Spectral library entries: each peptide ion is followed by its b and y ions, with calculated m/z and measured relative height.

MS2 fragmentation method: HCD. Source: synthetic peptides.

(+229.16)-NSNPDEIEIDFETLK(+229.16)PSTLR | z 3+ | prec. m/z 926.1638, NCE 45
mass:175.119, rel_int:0.58, annotation:y1
mass:288.203, rel_int:0.09, annotation:y2
mass:344.213, rel_int:0.44, annotation:b1
mass:389.251, rel_int:0.04, annotation:y3
mass:431.245, rel_int:0.36, annotation:b2
mass:465.800, rel_int:0.03, annotation:y6 2+
mass:476.283, rel_int:0.04, annotation:y4
mass:522.342, rel_int:0.04, annotation:y7 2+
mass:545.288, rel_int:1.00, annotation:b3
mass:572.866, rel_int:0.04, annotation:y8 2+
mass:573.336, rel_int:0.43, annotation:y5
mass:642.341, rel_int:0.05, annotation:b4
mass:710.922, rel_int:0.04, annotation:y10 2+
mass:757.368, rel_int:0.68, annotation:b5
mass:824.977, rel_int:0.02, annotation:y12 2+
mass:886.410, rel_int:0.66, annotation:b6
mass:930.593, rel_int:0.06, annotation:y6
mass:999.494, rel_int:0.10, annotation:b7
mass:1043.677, rel_int:0.07, annotation:y7
mass:1128.537, rel_int:0.10, annotation:b8
mass:1144.725, rel_int:0.09, annotation:y8
mass:1273.768, rel_int:0.03, annotation:y9
mass:1356.648, rel_int:0.03, annotation:b10
mass:1420.836, rel_int:0.07, annotation:y10
mass:1535.863, rel_int:0.05, annotation:y11

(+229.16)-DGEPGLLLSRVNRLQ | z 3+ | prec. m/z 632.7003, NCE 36
mass:147.076, rel_int:0.32, annotation:y1
mass:260.160, rel_int:0.14, annotation:y2
mass:345.197, rel_int:0.27, annotation:b1
mass:393.241, rel_int:0.03, annotation:y6 2+
mass:402.219, rel_int:0.10, annotation:b2
mass:416.262, rel_int:0.07, annotation:y3
mass:436.757, rel_int:0.05, annotation:y7 2+
mass:493.299, rel_int:0.05, annotation:y8 2+
mass:530.305, rel_int:0.15, annotation:y4
mass:531.261, rel_int:0.98, annotation:b3
mass:549.841, rel_int:0.03, annotation:y9 2+
mass:606.383, rel_int:0.02, annotation:y10 2+
mass:628.314, rel_int:0.03, annotation:b4
mass:629.373, rel_int:0.27, annotation:y5
mass:634.364, rel_int:0.18, annotation:b10 2+
mass:683.420, rel_int:1.00, annotation:y12 2+
mass:685.335, rel_int:0.97, annotation:b5
mass:740.920, rel_int:0.11, annotation:b12 2+
mass:747.941, rel_int:0.03, annotation:y13 2+
mass:776.452, rel_int:0.54, annotation:y14 2+
mass:798.419, rel_int:0.73, annotation:b6
mass:872.506, rel_int:0.10, annotation:y7
mass:911.504, rel_int:0.24, annotation:b7
mass:985.590, rel_int:0.01, annotation:y8
mass:1024.588, rel_int:0.03, annotation:b8

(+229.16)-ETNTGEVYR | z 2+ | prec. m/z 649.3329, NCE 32
mass:175.119, rel_int:0.40, annotation:y1
mass:338.182, rel_int:0.06, annotation:y2
mass:359.213, rel_int:0.23, annotation:b1
mass:437.251, rel_int:0.30, annotation:y3
mass:460.260, rel_int:0.07, annotation:b2
mass:566.293, rel_int:0.02, annotation:y4
mass:574.303, rel_int:0.12, annotation:b3
mass:623.315, rel_int:0.09, annotation:y5
mass:675.351, rel_int:0.14, annotation:b4
mass:724.362, rel_int:0.09, annotation:y6
mass:732.373, rel_int:0.19, annotation:b5
mass:838.405, rel_int:0.12, annotation:y7
mass:861.415, rel_int:1.00, annotation:b6
mass:939.453, rel_int:0.36, annotation:y8
mass:960.484, rel_int:0.57, annotation:b7
mass:1123.547, rel_int:0.24, annotation:b8

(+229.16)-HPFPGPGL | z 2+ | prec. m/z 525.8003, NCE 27
mass:286.176, rel_int:0.38, annotation:y3
mass:343.198, rel_int:0.07, annotation:y4
mass:354.705, rel_int:0.01, annotation:b4 2+
mass:367.229, rel_int:0.24, annotation:b1
mass:383.216, rel_int:0.12, annotation:b5 2+
mass:440.250, rel_int:0.93, annotation:y5
mass:460.253, rel_int:0.18, annotation:b7 2+
mass:464.282, rel_int:0.03, annotation:b2
mass:587.319, rel_int:0.01, annotation:y6
mass:611.350, rel_int:1.00, annotation:b3
mass:684.372, rel_int:0.05, annotation:y7
mass:708.403, rel_int:0.01, annotation:b4
mass:765.424, rel_int:0.24, annotation:b5

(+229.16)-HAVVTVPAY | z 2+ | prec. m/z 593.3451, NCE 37
mass:182.081, rel_int:0.10, annotation:y1
mass:253.118, rel_int:0.21, annotation:y2
mass:318.705, rel_int:0.10, annotation:b4 2+
mass:350.171, rel_int:0.67, annotation:y3
mass:367.229, rel_int:0.30, annotation:b1
mass:369.229, rel_int:0.11, annotation:b5 2+
mass:438.266, rel_int:0.70, annotation:b2
mass:449.239, rel_int:0.01, annotation:y4
mass:537.335, rel_int:1.00, annotation:b3
mass:636.403, rel_int:0.72, annotation:b4
mass:737.451, rel_int:0.77, annotation:b5
mass:836.519, rel_int:0.20, annotation:b6

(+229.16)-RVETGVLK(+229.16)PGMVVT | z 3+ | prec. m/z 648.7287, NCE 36
mass:120.066, rel_int:0.12, annotation:y1
mass:193.639, rel_int:0.01, annotation:b1 2+
mass:219.134, rel_int:0.16, annotation:y2
mass:307.695, rel_int:0.07, annotation:b3 2+
mass:386.271, rel_int:0.04, annotation:b1
mass:386.729, rel_int:0.05, annotation:b5 2+
mass:436.264, rel_int:0.11, annotation:b6 2+
mass:492.806, rel_int:0.11, annotation:b7 2+
mass:603.317, rel_int:0.11, annotation:y6
mass:614.382, rel_int:0.03, annotation:b3
mass:615.378, rel_int:0.04, annotation:y10 2+
mass:671.435, rel_int:1.00, annotation:b8 2+
mass:748.472, rel_int:0.23, annotation:b10 2+
mass:772.451, rel_int:0.03, annotation:b5
mass:813.992, rel_int:0.59, annotation:b11 2+
mass:863.526, rel_int:0.36, annotation:b12 2+
mass:871.520, rel_int:0.04, annotation:b6
mass:913.060, rel_int:0.05, annotation:b13 2+
mass:960.575, rel_int:0.03, annotation:y7
mass:984.604, rel_int:0.04, annotation:b7

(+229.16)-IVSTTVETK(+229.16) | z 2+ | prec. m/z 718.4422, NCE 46
mass:343.254, rel_int:1.00, annotation:b1
mass:376.276, rel_int:0.97, annotation:y1
mass:442.323, rel_int:0.39, annotation:b2
mass:477.323, rel_int:0.35, annotation:y2
mass:529.355, rel_int:0.18, annotation:b3
mass:606.366, rel_int:0.25, annotation:y3
mass:630.402, rel_int:0.16, annotation:b4
mass:705.434, rel_int:0.12, annotation:y4
mass:731.450, rel_int:0.14, annotation:b5
mass:806.482, rel_int:0.07, annotation:y5
mass:830.518, rel_int:0.07, annotation:b6
mass:959.561, rel_int:0.08, annotation:b7
mass:994.562, rel_int:0.08, annotation:y7

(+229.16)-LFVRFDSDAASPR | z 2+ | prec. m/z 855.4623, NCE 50
mass:175.119, rel_int:0.64, annotation:y1
mass:272.172, rel_int:0.32, annotation:y2
mass:343.254, rel_int:1.00, annotation:b1
mass:359.204, rel_int:0.07, annotation:y3
mass:430.241, rel_int:0.07, annotation:y4
mass:490.323, rel_int:0.82, annotation:b2
mass:501.278, rel_int:0.43, annotation:y5
mass:504.297, rel_int:0.12, annotation:b6 2+
mass:589.391, rel_int:0.32, annotation:b3
mass:605.327, rel_int:0.18, annotation:b8 2+
mass:703.337, rel_int:0.09, annotation:y7
mass:745.492, rel_int:0.04, annotation:b4
mass:1007.588, rel_int:0.07, annotation:b6
mass:1209.646, rel_int:0.05, annotation:b8

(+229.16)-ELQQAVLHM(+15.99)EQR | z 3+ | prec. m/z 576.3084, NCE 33
mass:175.119, rel_int:0.18, annotation:y1
mass:303.178, rel_int:0.34, annotation:y2
mass:358.661, rel_int:0.32, annotation:y5 2+
mass:359.213, rel_int:0.15, annotation:b1
mass:415.203, rel_int:0.16, annotation:y6 2+
mass:432.220, rel_int:0.11, annotation:y3
mass:464.737, rel_int:0.06, annotation:y7 2+
mass:472.297, rel_int:0.41, annotation:b2
mass:500.256, rel_int:0.04, annotation:y8 2+
mass:574.835, rel_int:0.13, annotation:b8 2+
mass:579.255, rel_int:0.24, annotation:y4
mass:600.355, rel_int:0.74, annotation:b3
mass:648.353, rel_int:0.04, annotation:b9 2+
mass:712.874, rel_int:0.08, annotation:b10 2+
mass:716.314, rel_int:0.49, annotation:y5
mass:728.414, rel_int:0.60, annotation:b4
mass:776.903, rel_int:0.03, annotation:b11 2+
mass:799.451, rel_int:1.00, annotation:b5
mass:829.398, rel_int:0.45, annotation:y6
mass:898.520, rel_int:0.55, annotation:b6
mass:928.467, rel_int:0.15, annotation:y7
mass:999.504, rel_int:0.08, annotation:y8
mass:1011.604, rel_int:0.33, annotation:b7

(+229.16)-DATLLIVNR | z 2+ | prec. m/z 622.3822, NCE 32
mass:175.119, rel_int:0.46, annotation:y1
mass:289.162, rel_int:0.06, annotation:y2
mass:345.197, rel_int:0.32, annotation:b1
mass:388.230, rel_int:0.13, annotation:y3
mass:416.234, rel_int:0.15, annotation:b2
mass:501.314, rel_int:0.09, annotation:y4
mass:517.282, rel_int:0.20, annotation:b3
mass:630.366, rel_int:0.62, annotation:b4
mass:727.482, rel_int:0.12, annotation:y6
mass:743.450, rel_int:1.00, annotation:b5
mass:828.530, rel_int:0.20, annotation:y7
mass:856.534, rel_int:0.59, annotation:b6
mass:899.567, rel_int:0.47, annotation:y8
mass:955.603, rel_int:0.23, annotation:b7
mass:1069.646, rel_int:0.15, annotation:b8

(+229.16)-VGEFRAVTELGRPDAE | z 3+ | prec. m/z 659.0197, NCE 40
mass:148.060, rel_int:0.20, annotation:y1
mass:219.098, rel_int:0.10, annotation:y2
mass:329.239, rel_int:0.23, annotation:b1
mass:334.124, rel_int:0.04, annotation:y3
mass:386.260, rel_int:0.21, annotation:b2
mass:409.740, rel_int:0.35, annotation:b5 2+
mass:431.177, rel_int:0.38, annotation:y4
mass:445.258, rel_int:0.08, annotation:b6 2+
mass:494.793, rel_int:0.06, annotation:b7 2+
mass:515.303, rel_int:1.00, annotation:b3
mass:545.316, rel_int:0.09, annotation:b8 2+
mass:609.838, rel_int:0.47, annotation:b9 2+
mass:662.371, rel_int:0.19, annotation:b4
mass:666.380, rel_int:0.24, annotation:b10 2+
mass:694.890, rel_int:0.23, annotation:b11 2+
mass:730.878, rel_int:0.41, annotation:y13 2+
mass:757.384, rel_int:0.31, annotation:y7
mass:823.910, rel_int:0.09, annotation:y15 2+
mass:886.427, rel_int:0.12, annotation:y8
mass:987.474, rel_int:0.32, annotation:y9
mass:1086.543, rel_int:0.11, annotation:y10
mass:1157.580, rel_int:0.16, annotation:y11

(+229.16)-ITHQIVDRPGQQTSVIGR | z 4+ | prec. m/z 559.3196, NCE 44
mass:175.119, rel_int:0.70, annotation:y1
mass:232.140, rel_int:0.14, annotation:y2
mass:291.184, rel_int:0.11, annotation:b3 2+
mass:343.254, rel_int:0.67, annotation:b1
mass:345.224, rel_int:0.13, annotation:y3
mass:355.213, rel_int:0.29, annotation:b4 2+
mass:444.293, rel_int:1.00, annotation:y4
mass:521.786, rel_int:0.06, annotation:y10 2+
mass:531.325, rel_int:0.20, annotation:y5
mass:581.361, rel_int:0.37, annotation:b3
mass:599.836, rel_int:0.17, annotation:y11 2+
mass:632.373, rel_int:0.16, annotation:y6
mass:657.350, rel_int:0.07, annotation:y12 2+
mass:706.884, rel_int:0.23, annotation:y13 2+
mass:709.419, rel_int:0.06, annotation:b4
mass:760.431, rel_int:0.16, annotation:y7
mass:763.426, rel_int:0.17, annotation:y14 2+
mass:827.455, rel_int:0.06, annotation:y15 2+
mass:945.511, rel_int:0.09, annotation:y9
mass:1042.564, rel_int:0.34, annotation:y10